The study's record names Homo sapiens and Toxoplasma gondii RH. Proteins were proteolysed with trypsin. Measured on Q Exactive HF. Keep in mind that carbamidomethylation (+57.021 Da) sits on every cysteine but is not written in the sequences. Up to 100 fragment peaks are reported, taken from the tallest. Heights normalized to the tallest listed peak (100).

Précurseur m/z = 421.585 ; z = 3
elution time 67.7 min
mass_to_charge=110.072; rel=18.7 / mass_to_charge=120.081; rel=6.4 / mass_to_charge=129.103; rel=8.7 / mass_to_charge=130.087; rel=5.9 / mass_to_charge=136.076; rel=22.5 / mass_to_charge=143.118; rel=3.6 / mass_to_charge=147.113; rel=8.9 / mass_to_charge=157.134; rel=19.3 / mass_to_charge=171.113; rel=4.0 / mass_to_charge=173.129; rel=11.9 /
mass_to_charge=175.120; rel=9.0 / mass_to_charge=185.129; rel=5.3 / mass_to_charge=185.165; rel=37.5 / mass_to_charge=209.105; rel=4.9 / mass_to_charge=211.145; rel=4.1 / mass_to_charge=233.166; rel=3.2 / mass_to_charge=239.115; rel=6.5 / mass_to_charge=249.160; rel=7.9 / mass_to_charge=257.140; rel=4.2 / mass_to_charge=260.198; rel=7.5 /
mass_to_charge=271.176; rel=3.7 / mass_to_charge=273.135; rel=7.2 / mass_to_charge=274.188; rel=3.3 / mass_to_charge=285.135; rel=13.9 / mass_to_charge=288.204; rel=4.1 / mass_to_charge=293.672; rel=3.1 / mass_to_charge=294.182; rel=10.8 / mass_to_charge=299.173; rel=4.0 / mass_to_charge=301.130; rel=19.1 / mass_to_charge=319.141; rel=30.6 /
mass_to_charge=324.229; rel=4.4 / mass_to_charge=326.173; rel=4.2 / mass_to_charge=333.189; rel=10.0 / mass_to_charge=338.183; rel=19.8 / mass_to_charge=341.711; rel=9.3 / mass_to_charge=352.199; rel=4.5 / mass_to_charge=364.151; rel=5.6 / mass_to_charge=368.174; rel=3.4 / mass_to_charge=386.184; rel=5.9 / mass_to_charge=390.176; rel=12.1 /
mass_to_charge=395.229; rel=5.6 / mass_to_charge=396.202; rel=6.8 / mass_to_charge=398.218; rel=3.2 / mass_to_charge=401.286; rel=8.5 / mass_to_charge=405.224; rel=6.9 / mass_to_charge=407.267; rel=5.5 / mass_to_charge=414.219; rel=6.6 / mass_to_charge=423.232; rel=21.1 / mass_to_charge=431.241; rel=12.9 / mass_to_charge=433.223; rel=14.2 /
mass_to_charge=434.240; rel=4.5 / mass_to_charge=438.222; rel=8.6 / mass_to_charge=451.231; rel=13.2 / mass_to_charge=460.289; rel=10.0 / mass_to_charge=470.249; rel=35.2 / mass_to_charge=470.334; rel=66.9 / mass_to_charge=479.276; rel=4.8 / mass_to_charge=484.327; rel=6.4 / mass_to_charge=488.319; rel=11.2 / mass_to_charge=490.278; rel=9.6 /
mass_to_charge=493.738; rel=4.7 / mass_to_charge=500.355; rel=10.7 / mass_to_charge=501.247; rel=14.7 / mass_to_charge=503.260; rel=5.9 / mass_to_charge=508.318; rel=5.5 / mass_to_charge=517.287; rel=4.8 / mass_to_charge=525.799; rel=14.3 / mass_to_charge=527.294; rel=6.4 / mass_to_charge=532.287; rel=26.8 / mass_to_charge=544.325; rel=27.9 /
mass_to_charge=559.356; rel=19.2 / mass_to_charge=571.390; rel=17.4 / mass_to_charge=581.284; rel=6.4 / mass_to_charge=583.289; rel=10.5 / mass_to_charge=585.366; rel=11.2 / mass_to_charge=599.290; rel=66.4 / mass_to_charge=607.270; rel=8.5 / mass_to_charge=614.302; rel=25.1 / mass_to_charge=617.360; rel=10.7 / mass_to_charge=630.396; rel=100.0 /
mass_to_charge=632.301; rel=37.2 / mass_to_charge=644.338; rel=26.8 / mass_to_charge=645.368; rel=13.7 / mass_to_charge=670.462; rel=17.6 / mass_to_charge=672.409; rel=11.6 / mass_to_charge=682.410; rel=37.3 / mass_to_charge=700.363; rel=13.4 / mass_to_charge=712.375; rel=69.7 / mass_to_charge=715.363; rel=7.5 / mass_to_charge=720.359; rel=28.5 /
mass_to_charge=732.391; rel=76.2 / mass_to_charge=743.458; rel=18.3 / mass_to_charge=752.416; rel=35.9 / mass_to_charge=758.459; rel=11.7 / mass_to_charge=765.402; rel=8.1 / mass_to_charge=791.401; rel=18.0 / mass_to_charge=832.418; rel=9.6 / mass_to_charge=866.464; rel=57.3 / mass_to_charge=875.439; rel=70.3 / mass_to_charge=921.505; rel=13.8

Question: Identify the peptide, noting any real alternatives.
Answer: IVALNAHHFLK (very strong)

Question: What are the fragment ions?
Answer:
147.113  y(1)
260.198  y(2)
407.267  y(3)
544.325  y(4)
752.416  y(6)
866.464  y(7)
490.278  y(8)^2+
525.799  y(9)^2+
129.103  y(1)-18
130.087  y(1)-17
527.294  y(4)-17
517.287  y(9)-17^2+
185.165  a(2)
110.072  immonium H
120.081  immonium F
Further peaks fit a co-eluting peptide: ALAEYLEHASR (3+), giving y(1) 175.120, b(2) 185.129, y(3) 333.189, y(4) 470.249, y(5) 599.290, y(6) 712.375, y(7) 875.439